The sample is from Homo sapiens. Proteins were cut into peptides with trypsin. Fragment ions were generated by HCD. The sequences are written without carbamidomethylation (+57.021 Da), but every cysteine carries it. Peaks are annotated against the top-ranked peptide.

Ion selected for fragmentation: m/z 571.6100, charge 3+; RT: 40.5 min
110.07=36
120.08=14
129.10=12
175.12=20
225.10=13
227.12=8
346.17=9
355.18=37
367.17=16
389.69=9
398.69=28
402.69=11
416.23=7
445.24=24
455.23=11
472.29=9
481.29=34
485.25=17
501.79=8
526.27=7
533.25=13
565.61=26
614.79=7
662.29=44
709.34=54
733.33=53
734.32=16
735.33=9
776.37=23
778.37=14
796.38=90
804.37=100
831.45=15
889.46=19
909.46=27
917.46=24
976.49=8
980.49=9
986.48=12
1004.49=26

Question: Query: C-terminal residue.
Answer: Arginine, R.

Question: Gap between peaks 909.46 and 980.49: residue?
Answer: They sit 71.03 apart, and that matches alanine (A) (residue mass 71.04).

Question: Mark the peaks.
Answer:
m/z 175.12: y1 +R
m/z 485.25: y3 +YF
m/z 709.34: y5 +HS
m/z 355.18: y5^2+
m/z 796.38: y6 +S
m/z 398.69: y6^2+
m/z 909.46: y7 +L
m/z 455.23: y7^2+
m/z 980.49: y8 +A
m/z 526.27: y9^2+ +A
m/z 533.25: b5
m/z 662.29: b6 +E
m/z 733.33: b7 +A
m/z 367.17: b7^2+
m/z 804.37: b8 +A
m/z 402.69: b8^2+
m/z 917.46: b9 +L
m/z 1004.49: b10 +S
m/z 614.79: b12^2+ +HS
m/z 346.17: y5-18^2+
m/z 778.37: y6-18
m/z 389.69: y6-18^2+
m/z 227.12: b2-17
m/z 986.48: b10-18
m/z 776.37: a8
m/z 889.46: a9
m/z 976.49: a10
m/z 565.61: p-18^3+
m/z 225.10: internal SH
m/z 110.07: immonium H
m/z 120.08: immonium F

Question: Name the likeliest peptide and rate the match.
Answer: SRMSAEAALSHSYFR
Chance of being right: 0.99

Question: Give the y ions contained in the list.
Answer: y1, y3, y5, y6, y7, y8 and y9.

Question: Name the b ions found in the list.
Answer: b5, b6, b7, b8, b9, b10 and b12.